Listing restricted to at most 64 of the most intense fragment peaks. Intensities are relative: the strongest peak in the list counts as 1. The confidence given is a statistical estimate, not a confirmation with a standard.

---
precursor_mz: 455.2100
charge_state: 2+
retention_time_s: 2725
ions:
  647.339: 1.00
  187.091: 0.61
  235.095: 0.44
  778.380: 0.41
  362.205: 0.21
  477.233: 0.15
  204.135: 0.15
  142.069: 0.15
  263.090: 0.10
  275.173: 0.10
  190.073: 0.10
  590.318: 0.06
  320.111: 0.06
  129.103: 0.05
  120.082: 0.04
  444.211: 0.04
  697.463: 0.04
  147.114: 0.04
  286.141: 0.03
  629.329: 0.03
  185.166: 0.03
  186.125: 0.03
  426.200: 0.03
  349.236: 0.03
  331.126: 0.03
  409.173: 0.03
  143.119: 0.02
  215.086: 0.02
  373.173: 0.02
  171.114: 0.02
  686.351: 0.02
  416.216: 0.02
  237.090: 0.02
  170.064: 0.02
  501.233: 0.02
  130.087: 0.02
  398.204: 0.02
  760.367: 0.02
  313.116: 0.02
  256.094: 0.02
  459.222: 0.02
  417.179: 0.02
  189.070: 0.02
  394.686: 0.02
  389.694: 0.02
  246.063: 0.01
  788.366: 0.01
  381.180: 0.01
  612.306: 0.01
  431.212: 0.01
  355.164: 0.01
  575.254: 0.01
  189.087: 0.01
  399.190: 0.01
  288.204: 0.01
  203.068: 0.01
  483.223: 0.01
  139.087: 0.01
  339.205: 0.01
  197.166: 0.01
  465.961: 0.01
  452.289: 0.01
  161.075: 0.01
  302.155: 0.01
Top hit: MMGLDSAGK (strong)
Theoretical neutral mass: 908.4096 Da; Matched intensity: 68%; Source protein: ADP-ribosylation factor-like protein 11 (ARL11, Q969Q4); Residues: 17-25; Order not fixed by the main ion series: none
What each peak is: y1-H2O at 129.103, y1-NH3 at 130.087, internal GL-CO at 143.119, y1 at 147.114, internal MG-CO at 161.075, internal GL at 171.114, y2-H2O at 186.125, internal MG at 189.070, internal DS at 203.068, y2 at 204.135, a2 at 235.095, b2 at 263.090, y3 at 275.173, internal GLD at 286.141, internal MGL at 302.155, b3 at 320.111, internal DSAG at 331.126, y4 at 362.205, internal GLDS at 373.173, y8-NH3²⁺ at 381.180, y8²⁺ at 389.694, internal MGLD at 417.179, y5-H2O at 459.222, y5 at 477.233, y6 at 590.318, y7-H2O at 629.329, y7 at 647.339, y8-H2O at 760.367, y8 at 778.380

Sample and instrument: The sample material stems from Homo sapiens. The spectra were recorded with HCD fragmentation.